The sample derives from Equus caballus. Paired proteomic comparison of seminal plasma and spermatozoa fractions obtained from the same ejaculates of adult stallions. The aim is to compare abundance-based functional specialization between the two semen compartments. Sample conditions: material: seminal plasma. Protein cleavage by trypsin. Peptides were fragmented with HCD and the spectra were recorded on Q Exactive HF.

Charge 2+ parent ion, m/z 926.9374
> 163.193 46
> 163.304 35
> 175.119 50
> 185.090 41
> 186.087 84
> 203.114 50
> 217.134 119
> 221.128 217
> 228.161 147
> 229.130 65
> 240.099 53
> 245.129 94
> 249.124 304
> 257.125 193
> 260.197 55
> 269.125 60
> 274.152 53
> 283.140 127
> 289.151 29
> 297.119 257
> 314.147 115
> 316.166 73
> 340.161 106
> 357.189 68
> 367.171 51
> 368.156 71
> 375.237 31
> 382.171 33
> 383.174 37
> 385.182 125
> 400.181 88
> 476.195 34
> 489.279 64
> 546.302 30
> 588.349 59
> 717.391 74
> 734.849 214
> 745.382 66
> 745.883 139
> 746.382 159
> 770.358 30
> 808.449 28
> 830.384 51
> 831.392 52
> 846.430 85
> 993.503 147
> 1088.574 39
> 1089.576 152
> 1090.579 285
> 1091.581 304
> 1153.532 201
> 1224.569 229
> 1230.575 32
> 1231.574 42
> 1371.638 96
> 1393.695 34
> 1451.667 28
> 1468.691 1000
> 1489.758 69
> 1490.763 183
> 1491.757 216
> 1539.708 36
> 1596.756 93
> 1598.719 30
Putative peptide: GAQGAPFAC[+57.0215]FEEVNSLR, secure
Modifications: carbamidomethylation on C9
Formula: C80H121N23O26S
Monoisotopic mass: 1851.8574 Da
Error: +1.5 ppm
Bond coverage: 13 of 16
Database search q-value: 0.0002
Protein: ADAM metallopeptidase domain 18 (ADAM18, A0A9L0SY00)
Protein positions: 509-525
Taxon: Equus caballus
Measured neutral mass: 1851.860 Da
Order taken from the database: G1-Q3, S15-L16
Peaks accounted for: 175.12 y1 | 186.09 internal QG | 217.13 internal PF-CO | 229.13 a3 | 240.10 b3-NH3 | 245.13 internal PF | 257.13 b3 | 297.12 b4-NH3 | 314.15 b4 | 316.17 internal APF | 357.19 a5 | 367.17 b5-H2O | 368.16 b5-NH3 | 375.24 y3 | 385.18 b5 | 476.20 internal PFAC[+57.0215] | 489.28 y4 | 588.35 y5 | 717.39 y6 | 734.85 y12++ | 846.43 y7 | 993.50 y8 | 1153.53 y9 | 1224.57 y10 | 1371.64 y11 | 1451.67 y12-NH3 | 1468.69 y12 | 1596.76 y14